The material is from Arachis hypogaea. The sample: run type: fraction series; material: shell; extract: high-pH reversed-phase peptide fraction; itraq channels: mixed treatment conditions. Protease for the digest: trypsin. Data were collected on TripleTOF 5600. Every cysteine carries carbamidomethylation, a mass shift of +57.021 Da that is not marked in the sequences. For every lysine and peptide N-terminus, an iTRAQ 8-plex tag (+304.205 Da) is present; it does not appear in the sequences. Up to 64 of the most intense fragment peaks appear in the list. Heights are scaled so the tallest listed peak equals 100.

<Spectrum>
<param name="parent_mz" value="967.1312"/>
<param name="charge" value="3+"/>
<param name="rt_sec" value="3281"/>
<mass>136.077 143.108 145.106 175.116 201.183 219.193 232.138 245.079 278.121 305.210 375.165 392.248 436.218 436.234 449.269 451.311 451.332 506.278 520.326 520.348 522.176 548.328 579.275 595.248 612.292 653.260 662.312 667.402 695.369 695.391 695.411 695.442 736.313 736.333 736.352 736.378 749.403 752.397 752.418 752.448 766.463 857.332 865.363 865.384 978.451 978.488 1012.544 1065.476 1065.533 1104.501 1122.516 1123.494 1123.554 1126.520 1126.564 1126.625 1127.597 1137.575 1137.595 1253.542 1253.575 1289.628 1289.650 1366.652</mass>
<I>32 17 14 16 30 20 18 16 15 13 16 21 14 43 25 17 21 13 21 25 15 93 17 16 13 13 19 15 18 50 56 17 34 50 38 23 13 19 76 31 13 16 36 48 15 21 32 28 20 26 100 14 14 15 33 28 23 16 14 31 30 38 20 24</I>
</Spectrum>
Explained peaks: y1 = 175.116, y2 = 232.138, y4 = 436.234, y7 = 736.333, y8 = 865.384, y9 = 978.451, y10 = 1065.476, y11 = 1122.516, y12 = 1253.542, y13 = 1366.652, b1 = 392.248, b2 = 449.269, b3 = 548.328, b4 = 695.411, b5 = 752.418, b7 = 1012.544, b8 = 1126.564, b9 = 1289.650, y11-H2O = 1104.501, a3 = 520.348, a4 = 667.402, PYN internal = 375.165, immonium Y = 136.077, cleaved tag = 305.210
Call: SGVFGPYNYDELMGSLEGNEGFGR (0.99)
Modifications: only the fixed ones; Error: +9.7 ppm; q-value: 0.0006